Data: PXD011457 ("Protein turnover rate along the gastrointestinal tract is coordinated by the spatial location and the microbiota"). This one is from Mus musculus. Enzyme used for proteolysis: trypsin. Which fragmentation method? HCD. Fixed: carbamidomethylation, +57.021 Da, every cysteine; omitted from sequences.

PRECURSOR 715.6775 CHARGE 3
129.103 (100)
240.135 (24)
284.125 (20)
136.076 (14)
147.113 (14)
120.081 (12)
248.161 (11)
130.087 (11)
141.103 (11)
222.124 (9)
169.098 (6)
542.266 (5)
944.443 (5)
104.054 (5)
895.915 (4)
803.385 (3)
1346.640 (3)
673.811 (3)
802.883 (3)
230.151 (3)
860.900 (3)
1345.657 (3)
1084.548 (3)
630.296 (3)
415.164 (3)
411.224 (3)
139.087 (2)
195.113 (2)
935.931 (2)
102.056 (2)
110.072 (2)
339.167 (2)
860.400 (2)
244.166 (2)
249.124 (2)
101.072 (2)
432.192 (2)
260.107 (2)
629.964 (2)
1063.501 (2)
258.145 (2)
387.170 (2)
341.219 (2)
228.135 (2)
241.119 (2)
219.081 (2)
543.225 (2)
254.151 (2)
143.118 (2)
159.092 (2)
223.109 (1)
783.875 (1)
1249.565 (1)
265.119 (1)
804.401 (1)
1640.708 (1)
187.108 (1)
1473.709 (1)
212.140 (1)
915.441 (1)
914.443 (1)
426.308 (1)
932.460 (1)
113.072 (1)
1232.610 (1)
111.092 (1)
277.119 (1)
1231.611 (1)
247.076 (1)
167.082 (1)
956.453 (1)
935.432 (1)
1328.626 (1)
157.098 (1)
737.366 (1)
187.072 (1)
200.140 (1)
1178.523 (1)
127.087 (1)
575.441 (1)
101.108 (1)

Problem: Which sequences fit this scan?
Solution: {"EKPADMQNFGLRTDMYTK": 0.99}

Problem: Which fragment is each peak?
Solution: immonium Q = 101.07; immonium K = 101.11; a1 = 102.06; immonium M = 104.05; immonium F = 120.08; y1-H2O = 129.10; y1-NH3 = 130.09; immonium Y = 136.08; y1 = 147.11; b3-H2O++ = 169.10; a2 = 230.15; b2-H2O = 240.14; b2-NH3 = 241.12; y2 = 248.16; b2 = 258.15; internal PAD = 284.13; y3 = 411.22; internal PADM = 415.16; y4 = 542.27; internal PADMQ = 543.23; y16+++ = 629.96; y16+++ isotope = 630.30; y12++ = 737.37; y13++ = 802.88; y13++ isotope = 803.39; y14++ = 860.40; y14++ isotope = 860.90; y15++ = 895.92; y7 = 914.44; y7 isotope = 915.44; y16-H2O++ = 935.43; y16-NH3++ = 935.93; y16++ = 944.44; y9 = 1084.55; y10 = 1231.61; y10 isotope = 1232.61; y11-NH3 = 1328.63; y11 = 1345.66; y12 = 1473.71